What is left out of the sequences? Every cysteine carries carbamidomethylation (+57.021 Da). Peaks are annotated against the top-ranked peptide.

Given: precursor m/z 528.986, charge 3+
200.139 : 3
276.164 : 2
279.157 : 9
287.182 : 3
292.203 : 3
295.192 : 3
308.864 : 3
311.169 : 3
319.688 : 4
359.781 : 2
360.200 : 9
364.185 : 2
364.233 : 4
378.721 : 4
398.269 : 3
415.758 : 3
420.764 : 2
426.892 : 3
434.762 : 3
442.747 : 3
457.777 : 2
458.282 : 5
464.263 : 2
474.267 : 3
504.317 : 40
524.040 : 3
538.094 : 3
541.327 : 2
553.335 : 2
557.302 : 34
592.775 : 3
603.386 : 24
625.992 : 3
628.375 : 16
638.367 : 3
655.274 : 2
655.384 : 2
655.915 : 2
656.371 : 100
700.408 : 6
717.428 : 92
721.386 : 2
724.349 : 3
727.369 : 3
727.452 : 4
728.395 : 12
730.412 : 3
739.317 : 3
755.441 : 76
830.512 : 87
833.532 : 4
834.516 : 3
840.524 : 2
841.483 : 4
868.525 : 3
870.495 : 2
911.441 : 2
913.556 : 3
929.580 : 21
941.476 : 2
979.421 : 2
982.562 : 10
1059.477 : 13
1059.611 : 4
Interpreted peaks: 504.317 (y4) | 603.386 (y5) | 717.428 (y6) | 830.512 (y7) | 415.758 (y7++) | 929.580 (y8) | 557.302 (b4) | 279.157 (b4++) | 656.371 (b5) | 755.441 (b6) | 868.525 (b7) | 434.762 (b7++) | 982.562 (b8) | 541.327 (b9++) | 700.408 (y6-NH3) | 638.367 (b5-H2O) | 319.688 (b5-H2O++) | 628.375 (a5) | 840.524 (a7) | 311.169 (int. NVP)
Potential peptides:
1) RGEK[+86.0368]VVINVPIFK [fairly high]
PTMs: hydroxyisobutyrylation on K4; Chemical formula: C74H125N19O19; Monoisotopic mass: 1583.9399 Da; Protein match: Glutamate--cysteine ligase catalytic subunit (Gclc, P97494)

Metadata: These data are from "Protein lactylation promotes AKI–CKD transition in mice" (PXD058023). Source organism: Mus musculus. Sample conditions: material: kidney. Digestion of the proteins employed trypsin. Analysis was carried out on timsTOF Pro. These are deconvoluted peaks, so an ion of higher charge, the precursor included, can appear at its 1+ m/z.